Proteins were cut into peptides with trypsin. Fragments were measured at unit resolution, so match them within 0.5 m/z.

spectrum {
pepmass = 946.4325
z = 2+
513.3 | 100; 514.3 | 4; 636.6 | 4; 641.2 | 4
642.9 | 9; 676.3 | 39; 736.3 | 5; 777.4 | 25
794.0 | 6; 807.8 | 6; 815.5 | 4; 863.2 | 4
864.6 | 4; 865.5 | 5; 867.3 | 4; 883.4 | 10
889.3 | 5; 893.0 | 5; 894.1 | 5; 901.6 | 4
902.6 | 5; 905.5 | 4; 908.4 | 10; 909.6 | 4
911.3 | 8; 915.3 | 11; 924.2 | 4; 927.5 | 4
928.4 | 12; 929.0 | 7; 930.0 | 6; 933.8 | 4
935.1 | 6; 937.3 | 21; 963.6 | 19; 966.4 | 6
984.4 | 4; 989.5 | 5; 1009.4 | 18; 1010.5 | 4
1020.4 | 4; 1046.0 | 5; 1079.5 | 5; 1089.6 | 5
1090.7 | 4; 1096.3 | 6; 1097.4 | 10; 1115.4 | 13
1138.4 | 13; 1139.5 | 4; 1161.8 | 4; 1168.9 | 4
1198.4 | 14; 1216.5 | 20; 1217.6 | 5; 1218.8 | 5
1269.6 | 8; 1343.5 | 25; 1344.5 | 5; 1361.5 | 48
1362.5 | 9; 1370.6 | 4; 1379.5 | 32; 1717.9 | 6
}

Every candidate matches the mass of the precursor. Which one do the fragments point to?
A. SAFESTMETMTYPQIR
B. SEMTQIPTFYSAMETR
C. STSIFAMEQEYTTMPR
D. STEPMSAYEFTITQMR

Choice A (SAFESTMETMTYPQIR). Looking at matched b and y ions, we get 17 for A, 3 for B, 5 for C and 4 for D.

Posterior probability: 0.99
Explained peaks: y4 513.3 | y5 676.3 | y6 777.4 | y7 908.4 | y8 1009.4 | y9 1138.4 | y10 1269.6 | y11 1370.6 | y13^2 794.0 | y14^2 867.3 | b8 883.4 | b9 984.4 | b10 1115.4 | b11 1216.5 | b12 1379.5 | b7-H2O 736.3 | b9-H2O 966.4 | b10-H2O 1097.4 | b11-H2O 1198.4 | b12-H2O 1361.5 | precursor-H2O^2 937.3 | y4 M+1 514.3 | y7 M+1 909.6 | y8 M+1 1010.5 | y9 M+1 1139.5 | b11 M+1 1217.6 | b12-H2O M+1 1362.5